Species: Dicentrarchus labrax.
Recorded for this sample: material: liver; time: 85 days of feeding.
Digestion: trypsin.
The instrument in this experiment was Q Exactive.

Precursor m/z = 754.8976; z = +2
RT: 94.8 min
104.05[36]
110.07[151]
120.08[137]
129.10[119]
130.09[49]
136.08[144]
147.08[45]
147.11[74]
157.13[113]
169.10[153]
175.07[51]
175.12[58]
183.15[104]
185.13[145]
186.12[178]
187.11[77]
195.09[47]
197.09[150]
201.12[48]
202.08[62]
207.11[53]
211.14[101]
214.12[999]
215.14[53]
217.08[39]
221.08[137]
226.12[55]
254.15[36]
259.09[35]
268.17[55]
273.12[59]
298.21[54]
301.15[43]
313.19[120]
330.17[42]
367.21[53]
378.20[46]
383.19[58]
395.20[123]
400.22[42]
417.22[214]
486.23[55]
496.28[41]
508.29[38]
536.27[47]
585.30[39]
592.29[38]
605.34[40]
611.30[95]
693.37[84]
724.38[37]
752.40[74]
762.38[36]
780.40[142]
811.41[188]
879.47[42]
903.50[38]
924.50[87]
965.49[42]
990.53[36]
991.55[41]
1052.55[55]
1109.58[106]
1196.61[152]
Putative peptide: VNVSGGAISLGHPIGM, 0.99
Modifications: none
Calculated mass: 1507.7817 Da
Precursor mass error: -0.7 ppm
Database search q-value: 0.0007
Measured neutral mass: 1507.781 Da
Ions assigned: [(214.12, "b2"), (417.22, "y4"), (811.41, "y8"), (186.12, "a2"), (169.10, "int(VS-18)"), (1196.61, "y13"), (110.07, "immonium H"), (197.09, "b2-17"), (185.13, "int(AI)"), (395.20, "int(SLGH)"), (313.19, "b3"), (157.13, "int(AI-28)"), (1109.58, "y12"), (183.15, "int(PI-28)"), (211.14, "int(PI)"), (611.30, "y6"), (924.50, "y9"), (187.11, "int(VS)"), (202.08, "int(SGG)"), (273.12, "int(SGGA)"), (383.19, "b4-17"), (268.17, "int(PIG)"), (1052.55, "y11"), (201.12, "int(IS)"), (195.09, "int(GH)"), (301.15, "int(NVS)"), (400.22, "b4"), (585.30, "b7"), (724.38, "y7"), (104.05, "immonium M")]